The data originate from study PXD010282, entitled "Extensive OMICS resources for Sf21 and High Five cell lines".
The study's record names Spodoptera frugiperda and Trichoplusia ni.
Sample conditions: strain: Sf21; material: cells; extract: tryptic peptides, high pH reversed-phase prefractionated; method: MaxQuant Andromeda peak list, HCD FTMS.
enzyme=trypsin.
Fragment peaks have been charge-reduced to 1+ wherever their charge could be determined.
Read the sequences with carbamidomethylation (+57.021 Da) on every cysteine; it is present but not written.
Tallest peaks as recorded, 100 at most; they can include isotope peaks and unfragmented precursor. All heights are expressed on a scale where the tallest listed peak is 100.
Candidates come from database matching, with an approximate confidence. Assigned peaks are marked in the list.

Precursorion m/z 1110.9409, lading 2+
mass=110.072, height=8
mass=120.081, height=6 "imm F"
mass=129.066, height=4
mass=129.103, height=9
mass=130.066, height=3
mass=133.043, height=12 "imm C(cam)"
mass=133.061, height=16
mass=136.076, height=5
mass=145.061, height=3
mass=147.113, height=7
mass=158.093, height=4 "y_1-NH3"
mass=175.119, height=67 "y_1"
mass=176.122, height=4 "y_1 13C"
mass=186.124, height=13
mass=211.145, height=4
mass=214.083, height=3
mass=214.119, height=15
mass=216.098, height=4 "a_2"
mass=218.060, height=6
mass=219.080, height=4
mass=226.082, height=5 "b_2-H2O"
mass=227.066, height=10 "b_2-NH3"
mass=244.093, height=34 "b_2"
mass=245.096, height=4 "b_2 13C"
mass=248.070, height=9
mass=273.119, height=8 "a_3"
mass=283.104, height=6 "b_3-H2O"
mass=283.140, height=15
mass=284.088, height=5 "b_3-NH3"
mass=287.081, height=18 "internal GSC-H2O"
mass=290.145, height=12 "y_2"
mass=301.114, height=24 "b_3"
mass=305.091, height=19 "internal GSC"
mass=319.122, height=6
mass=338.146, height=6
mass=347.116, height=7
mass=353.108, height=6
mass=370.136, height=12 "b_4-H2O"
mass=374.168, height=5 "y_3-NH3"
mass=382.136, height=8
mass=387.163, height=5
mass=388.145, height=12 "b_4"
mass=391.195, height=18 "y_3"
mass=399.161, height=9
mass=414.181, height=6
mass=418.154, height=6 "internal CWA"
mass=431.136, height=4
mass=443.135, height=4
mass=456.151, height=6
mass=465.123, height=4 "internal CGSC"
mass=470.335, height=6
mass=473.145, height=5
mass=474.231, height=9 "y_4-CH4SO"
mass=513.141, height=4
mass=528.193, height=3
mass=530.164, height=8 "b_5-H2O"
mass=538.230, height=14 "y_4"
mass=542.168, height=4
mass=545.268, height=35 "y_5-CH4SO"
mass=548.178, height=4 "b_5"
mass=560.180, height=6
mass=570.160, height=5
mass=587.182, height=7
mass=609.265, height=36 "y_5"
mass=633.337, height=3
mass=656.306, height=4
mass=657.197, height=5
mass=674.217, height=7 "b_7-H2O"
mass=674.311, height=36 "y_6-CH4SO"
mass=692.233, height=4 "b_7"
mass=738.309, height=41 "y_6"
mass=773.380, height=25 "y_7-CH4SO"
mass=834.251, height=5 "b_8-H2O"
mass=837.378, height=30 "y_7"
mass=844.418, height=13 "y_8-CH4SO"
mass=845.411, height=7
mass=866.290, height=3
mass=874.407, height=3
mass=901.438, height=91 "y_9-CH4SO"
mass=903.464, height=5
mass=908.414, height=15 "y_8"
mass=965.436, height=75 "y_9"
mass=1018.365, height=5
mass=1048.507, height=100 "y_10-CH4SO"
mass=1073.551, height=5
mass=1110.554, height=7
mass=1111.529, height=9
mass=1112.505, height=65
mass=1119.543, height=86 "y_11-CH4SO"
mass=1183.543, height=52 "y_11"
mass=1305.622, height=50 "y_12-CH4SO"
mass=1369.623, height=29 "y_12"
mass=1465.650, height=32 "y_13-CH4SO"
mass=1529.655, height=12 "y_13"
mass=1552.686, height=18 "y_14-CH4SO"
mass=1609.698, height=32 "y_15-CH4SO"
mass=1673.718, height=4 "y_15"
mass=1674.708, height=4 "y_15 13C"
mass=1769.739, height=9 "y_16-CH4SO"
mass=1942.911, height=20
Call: DQGSCGSCWAFGAVEAM[+15.9949]TDR (99%)
Modified residues: oxidation on M17
Chemical formula: C89H133N27O34S3
Share of listed intensity explained: 76%
Bond coverage: 16 of 19
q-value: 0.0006
Neutral mass: 2219.867 Da